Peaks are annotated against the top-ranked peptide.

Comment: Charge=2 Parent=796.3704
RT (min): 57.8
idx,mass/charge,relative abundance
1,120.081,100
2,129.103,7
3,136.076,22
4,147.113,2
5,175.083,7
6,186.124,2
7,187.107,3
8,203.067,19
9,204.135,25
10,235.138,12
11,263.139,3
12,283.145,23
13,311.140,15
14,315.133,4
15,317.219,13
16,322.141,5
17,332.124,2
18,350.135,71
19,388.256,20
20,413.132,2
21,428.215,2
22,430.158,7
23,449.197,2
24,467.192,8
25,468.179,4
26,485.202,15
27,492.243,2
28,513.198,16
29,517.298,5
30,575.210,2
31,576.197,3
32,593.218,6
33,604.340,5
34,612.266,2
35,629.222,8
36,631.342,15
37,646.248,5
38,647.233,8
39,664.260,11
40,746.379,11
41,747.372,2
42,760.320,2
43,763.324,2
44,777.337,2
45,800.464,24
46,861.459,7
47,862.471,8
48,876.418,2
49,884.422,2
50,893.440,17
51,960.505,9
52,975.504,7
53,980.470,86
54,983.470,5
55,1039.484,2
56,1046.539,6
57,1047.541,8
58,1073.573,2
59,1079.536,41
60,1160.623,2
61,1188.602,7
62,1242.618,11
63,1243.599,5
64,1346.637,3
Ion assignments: 147.113: y1 +K, 204.135: y2 +G, 317.219: y3 +I, 388.256: y4 +A, 517.298: y5 +E, 631.342: y6 +N, 893.440: y8 +FD, 980.470: y9 +S, 1079.536: y10 +V, 203.067: b2 +SD, 350.135: b3 +F, 513.198: b4 +Y, 612.266: b5 +V, 129.103: y1-H2O, 186.124: y2-H2O, 187.107: y2-NH3, 876.418: y8-NH3, 332.124: b3-H2O, 322.141: a3, 485.202: a4, 263.139: internal YV, 283.145: internal FY-CO, 311.140: internal FY, 315.133: internal NEA, 428.215: internal NEAI, 430.158: internal DNEA, 120.081: imm. F, 136.076: imm. Y
Rank 1: SDFYVSFDNEAIGK (0.99)
Elemental formula: C72H102N16O25; Theoretical neutral mass: 1590.7202 Da; Share of listed intensity explained: 72%; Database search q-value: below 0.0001; Protein match: Hypothetical sugar ABC transporter periplasmic sugar-binding protein (BruAb2_0915, Q576Y3); Protein's organism: Brucella abortus; Residues the ladder does not order: S1-D2, F7-D8

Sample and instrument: Organism: Brucella abortus. Sample details: strain: 104-M; material: cells. The peptides result from digestion with trypsin. The data come from Q Exactive.